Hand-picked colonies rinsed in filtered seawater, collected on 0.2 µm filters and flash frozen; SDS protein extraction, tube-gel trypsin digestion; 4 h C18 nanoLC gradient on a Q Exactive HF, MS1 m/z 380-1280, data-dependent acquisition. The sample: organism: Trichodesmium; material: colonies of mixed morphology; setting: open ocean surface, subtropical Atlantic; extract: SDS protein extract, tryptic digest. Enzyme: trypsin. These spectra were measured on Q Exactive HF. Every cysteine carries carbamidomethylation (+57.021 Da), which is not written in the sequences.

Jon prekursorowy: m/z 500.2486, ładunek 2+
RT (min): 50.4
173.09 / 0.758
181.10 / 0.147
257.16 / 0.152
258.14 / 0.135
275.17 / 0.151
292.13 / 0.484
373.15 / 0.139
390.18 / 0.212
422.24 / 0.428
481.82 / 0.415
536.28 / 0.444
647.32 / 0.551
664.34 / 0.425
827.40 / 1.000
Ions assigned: 275.17 y_2; 422.24 y_3; 536.28 y_4; 664.34 y_5; 827.40 y_6; 173.09 b_2; 257.16 y_2-H2O; 258.14 y_2-NH3; 647.32 y_5-NH3; 292.13 internal YQ; 390.18 internal QNF
Possible identities:
* TAYQNFQK	almost certain
Modifications: none
Error: +0.5 ppm
Matched intensity: 87%
Bonds covered: 5 of 7
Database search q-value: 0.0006
Observed mass: 998.483 Da
Stretches of unproven order: T1-A2, Q7-K8